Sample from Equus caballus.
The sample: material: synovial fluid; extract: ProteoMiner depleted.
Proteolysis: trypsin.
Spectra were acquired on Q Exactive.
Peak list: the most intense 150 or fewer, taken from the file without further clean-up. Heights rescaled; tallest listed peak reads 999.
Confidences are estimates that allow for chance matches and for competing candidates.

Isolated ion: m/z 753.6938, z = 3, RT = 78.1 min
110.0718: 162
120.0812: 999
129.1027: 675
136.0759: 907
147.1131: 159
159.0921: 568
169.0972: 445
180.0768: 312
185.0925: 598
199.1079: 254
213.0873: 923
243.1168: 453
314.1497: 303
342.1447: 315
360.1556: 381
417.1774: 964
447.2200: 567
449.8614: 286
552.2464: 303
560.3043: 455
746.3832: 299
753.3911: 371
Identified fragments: 147.11 is y1 +K | 447.22 is y4 +GNE | 560.30 is y5 +L | 746.38 is y6 +W | 213.09 is b2 +[+26.0157]-EG | 360.16 is b3 +F | 417.18 is b4 +G | 129.10 is y1-H2O | 342.14 is b3-H2O | 185.09 is a2 | 199.11 is internal-PT | 120.08 is imm. F | 136.08 is imm. Y | 159.09 is imm. W
Peptide: [+26.0157]-EGFGYLSPTGTTEFWLGNEK (confidence 40%)